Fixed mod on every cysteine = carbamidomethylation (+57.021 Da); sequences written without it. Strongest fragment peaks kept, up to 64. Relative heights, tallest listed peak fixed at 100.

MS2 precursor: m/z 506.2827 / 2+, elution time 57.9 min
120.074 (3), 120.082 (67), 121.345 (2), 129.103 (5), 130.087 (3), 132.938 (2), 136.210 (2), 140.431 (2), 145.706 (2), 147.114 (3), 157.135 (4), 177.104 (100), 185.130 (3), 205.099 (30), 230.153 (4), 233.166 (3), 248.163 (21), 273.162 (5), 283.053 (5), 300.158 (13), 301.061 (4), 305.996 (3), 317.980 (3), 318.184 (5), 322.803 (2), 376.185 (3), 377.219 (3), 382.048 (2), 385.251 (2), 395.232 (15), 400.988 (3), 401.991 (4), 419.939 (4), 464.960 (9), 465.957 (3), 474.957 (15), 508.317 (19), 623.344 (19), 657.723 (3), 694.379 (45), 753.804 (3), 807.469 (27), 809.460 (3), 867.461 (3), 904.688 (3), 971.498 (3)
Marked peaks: 147.114 (y1); 248.163 (y2); 395.232 (y3); 508.317 (y4); 623.344 (y5); 694.379 (y6); 807.469 (y7); 205.099 (b2); 318.184 (b3); 129.103 (y1-H2O); 130.087 (y1-NH3); 230.153 (y2-H2O); 377.219 (y3-H2O); 177.104 (a2); 157.135 (int(LA-CO)); 185.130 (int(LA)); 300.158 (int(LAD)); 120.082 (immonium F)
Top candidate: GFLADLFTK, almost certain, 99%
Chemical formula: C49H74N10O13
Calculated monoisotopic mass: 1010.5437 Da
Precursor mass error: +7.1 ppm
Backbone bonds with an ion: 7 of 8
From protein: GATOR1 complex protein DEPDC5 (DEPDC5, O75140)
Position in protein: 198-206
Species: Homo sapiens
Precursor neutral mass: 1010.551 Da
Order not fixed by the main ion series: G1-F2

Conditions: The specimen is from Homo sapiens. Fragmentation by HCD.